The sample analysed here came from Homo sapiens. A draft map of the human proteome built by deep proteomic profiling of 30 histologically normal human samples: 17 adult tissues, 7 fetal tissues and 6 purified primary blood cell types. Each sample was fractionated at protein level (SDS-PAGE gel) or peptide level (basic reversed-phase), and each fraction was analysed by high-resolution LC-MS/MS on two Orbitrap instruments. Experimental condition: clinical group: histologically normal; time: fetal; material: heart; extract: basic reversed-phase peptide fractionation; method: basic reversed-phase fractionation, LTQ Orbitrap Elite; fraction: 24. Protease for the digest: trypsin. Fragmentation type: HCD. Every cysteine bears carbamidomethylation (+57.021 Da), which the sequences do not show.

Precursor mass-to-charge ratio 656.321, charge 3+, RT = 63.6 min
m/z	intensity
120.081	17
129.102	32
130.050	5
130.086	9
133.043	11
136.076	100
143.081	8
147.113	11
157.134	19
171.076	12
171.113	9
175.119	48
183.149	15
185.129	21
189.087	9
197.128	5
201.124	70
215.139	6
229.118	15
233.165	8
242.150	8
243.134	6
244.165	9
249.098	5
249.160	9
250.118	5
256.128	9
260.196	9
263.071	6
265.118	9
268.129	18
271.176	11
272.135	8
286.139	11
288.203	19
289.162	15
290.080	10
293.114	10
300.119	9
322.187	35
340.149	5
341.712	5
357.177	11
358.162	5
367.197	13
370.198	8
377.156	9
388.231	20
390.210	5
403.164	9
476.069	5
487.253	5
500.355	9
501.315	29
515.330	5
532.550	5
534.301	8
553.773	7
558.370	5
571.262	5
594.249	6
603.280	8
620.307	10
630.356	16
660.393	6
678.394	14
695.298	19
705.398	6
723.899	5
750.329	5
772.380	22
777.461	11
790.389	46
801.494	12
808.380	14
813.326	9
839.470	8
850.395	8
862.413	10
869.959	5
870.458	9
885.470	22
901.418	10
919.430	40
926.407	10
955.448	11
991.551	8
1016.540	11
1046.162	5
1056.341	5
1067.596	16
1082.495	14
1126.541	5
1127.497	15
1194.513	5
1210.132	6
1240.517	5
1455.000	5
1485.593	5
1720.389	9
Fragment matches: C(cam) immonium = 133.043, Y immonium = 136.076, b2 = 143.081, y1 = 175.119, y2-NH3 = 272.135, DLG internal = 286.139, y2 = 289.162, EDL-H2O internal = 340.149, EDL internal = 358.162, y3 = 388.231, CEL internal = 403.164, b5 = 487.253, y4 = 501.315, y5 = 630.356, b8 = 772.380, y6 = 790.389, b9 = 885.470, y7-H2O = 901.418, y7 = 919.430, y8 = 1082.495
Possible sequences:
1. AASKEDLGLYECELVNR [very strong, 99%]
Mods: only the fixed ones | Formula: C83H135N23O30S | Theoretical neutral mass: 1965.9466 Da | Source protein: Obscurin (OBSCN, Q5VST9) | Protein positions: 6171-6187 | Species: Homo sapiens